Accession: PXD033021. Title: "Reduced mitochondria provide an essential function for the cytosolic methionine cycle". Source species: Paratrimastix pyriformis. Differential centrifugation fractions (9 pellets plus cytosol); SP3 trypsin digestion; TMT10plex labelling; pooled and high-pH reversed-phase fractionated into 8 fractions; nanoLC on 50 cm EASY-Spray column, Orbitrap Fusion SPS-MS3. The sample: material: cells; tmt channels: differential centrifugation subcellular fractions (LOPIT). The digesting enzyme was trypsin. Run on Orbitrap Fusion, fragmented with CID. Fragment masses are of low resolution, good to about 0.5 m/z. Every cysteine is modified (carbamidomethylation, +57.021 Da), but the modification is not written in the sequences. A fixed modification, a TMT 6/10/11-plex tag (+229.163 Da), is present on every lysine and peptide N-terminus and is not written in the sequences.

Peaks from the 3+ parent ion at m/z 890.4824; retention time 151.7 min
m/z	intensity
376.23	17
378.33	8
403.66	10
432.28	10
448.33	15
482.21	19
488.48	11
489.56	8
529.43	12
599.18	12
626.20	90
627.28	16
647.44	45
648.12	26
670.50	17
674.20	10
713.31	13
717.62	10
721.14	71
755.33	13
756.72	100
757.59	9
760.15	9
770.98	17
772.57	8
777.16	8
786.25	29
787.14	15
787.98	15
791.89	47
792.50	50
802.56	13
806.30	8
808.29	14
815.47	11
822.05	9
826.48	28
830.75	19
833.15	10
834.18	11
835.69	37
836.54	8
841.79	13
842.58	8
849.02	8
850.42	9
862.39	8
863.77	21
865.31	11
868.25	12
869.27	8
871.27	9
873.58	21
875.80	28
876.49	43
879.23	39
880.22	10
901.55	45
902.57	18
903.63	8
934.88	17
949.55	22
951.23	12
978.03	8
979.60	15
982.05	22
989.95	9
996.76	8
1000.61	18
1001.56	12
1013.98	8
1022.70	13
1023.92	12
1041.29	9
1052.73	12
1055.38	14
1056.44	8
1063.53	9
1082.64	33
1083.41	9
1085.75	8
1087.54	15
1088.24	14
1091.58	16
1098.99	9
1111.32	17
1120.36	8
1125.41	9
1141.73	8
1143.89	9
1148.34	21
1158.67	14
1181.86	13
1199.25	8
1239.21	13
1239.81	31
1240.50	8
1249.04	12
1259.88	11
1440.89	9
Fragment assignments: [(432.28, "y4"), (529.43, "y5"), (626.20, "y6"), (901.55, "y8"), (1000.61, "y9"), (1087.54, "y10"), (1158.67, "y11"), (670.50, "b5"), (1052.73, "b9"), (1440.89, "b12"), (721.14, "b12^2"), (756.72, "b13^2"), (791.89, "b14^2"), (835.69, "b15^2"), (1022.70, "b18^2"), (876.49, "b16-H2O^2"), (627.28, "y6+i"), (902.57, "y8+i"), (1001.56, "y9+i")]
Rank 1: QVAAAPTLAQLFAASVDCPPGTVR
Confidence: 0.99
Elemental formula: C115[13C]4H194N31[15N]O35S
Monoisotopic mass: 2668.4210 Da
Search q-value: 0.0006
Species: Paratrimastix pyriformis
Observed mass: 2668.425 Da
Residues the ladder does not order: Q1-A5, P6-A9, Q10-F12, D17-C18, G21-R24